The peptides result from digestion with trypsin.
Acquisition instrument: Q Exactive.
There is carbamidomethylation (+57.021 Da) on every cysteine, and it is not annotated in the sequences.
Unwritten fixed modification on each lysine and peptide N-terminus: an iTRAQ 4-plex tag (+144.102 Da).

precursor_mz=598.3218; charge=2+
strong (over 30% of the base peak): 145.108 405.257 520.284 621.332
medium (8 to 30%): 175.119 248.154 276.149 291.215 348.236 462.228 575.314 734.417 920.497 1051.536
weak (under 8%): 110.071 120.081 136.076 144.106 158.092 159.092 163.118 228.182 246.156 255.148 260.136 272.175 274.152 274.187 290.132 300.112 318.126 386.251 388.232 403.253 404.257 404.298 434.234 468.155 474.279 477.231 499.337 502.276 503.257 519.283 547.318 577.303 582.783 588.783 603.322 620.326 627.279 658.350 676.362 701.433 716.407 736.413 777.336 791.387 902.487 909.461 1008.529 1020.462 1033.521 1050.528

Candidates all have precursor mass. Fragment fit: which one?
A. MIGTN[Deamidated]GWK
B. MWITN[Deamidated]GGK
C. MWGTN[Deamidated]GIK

Answer: B (MWITN[Deamidated]GGK).

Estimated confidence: 99%
Identified fragments: y1 291.215 | y2 348.236 | y3 405.257 | y4 520.284 | y5 621.332 | y6 734.417 | y7 920.497 | b1 276.149 | b2 462.228 | b3 575.314 | b4 676.362 | b5 791.387 | y1-NH3 274.187 | y3-NH3 388.232 | y4-H2O 502.276 | y4-NH3 503.257 | y5-H2O 603.322 | y6-H2O 716.407 | y7-H2O 902.487 | b4-H2O 658.350 | a1 248.154 | a2 434.234 | a3 547.318 | Imm-W 159.092 | tag ion 145.108